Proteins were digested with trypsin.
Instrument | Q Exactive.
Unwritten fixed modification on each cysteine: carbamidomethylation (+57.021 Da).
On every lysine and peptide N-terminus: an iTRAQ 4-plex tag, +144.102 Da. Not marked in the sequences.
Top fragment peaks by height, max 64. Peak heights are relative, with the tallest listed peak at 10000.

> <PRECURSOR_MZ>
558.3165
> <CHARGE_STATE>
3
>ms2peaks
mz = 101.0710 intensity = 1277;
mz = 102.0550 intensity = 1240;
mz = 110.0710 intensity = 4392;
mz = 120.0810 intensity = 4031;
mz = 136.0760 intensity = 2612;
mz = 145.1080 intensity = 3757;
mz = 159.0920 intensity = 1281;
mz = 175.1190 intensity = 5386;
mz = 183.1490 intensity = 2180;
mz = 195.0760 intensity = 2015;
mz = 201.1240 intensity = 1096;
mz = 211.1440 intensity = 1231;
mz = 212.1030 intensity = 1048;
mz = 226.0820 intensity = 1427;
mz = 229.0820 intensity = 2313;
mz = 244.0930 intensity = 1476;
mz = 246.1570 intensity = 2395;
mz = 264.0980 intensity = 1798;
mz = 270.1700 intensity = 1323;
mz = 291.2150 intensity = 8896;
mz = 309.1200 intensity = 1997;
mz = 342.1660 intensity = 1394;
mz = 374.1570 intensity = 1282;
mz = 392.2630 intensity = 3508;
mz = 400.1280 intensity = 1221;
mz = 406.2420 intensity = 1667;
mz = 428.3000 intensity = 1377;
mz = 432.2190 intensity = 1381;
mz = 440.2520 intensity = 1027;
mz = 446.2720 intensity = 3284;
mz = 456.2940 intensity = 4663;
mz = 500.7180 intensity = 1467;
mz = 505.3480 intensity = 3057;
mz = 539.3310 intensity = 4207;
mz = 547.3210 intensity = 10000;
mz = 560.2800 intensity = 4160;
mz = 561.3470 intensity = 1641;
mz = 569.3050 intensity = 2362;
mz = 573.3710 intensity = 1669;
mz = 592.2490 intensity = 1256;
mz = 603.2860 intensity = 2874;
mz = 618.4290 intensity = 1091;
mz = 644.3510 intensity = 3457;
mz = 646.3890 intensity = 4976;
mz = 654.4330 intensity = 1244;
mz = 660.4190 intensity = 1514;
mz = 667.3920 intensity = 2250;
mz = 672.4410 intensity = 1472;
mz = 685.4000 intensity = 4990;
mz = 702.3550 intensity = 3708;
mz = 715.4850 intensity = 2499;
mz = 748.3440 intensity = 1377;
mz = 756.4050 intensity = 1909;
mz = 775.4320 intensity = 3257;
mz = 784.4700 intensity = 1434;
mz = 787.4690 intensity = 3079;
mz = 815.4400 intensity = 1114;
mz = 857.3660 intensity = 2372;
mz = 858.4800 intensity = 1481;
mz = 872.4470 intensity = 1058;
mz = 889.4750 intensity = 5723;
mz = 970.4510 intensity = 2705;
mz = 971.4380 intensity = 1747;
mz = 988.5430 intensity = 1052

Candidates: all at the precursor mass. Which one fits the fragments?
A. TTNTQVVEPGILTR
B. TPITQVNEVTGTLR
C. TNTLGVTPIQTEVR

Select B (TPITQVNEVTGTLR).

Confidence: 99%
Fragment annotation: 175.1190 y1, 446.2720 y4, 547.3210 y5, 646.3890 y6, 775.4320 y7, 889.4750 y8, 988.5430 y9, 246.1570 b1, 456.2940 b3, 685.4000 b5, 784.4700 b6, 872.4470 y8-NH3, 539.3310 b4-H2O, 667.3920 b5-H2O, 428.3000 a3, 440.2520 int(PITQ), 101.0710 Q immonium, 102.0550 E immonium, 145.1080 cleaved tag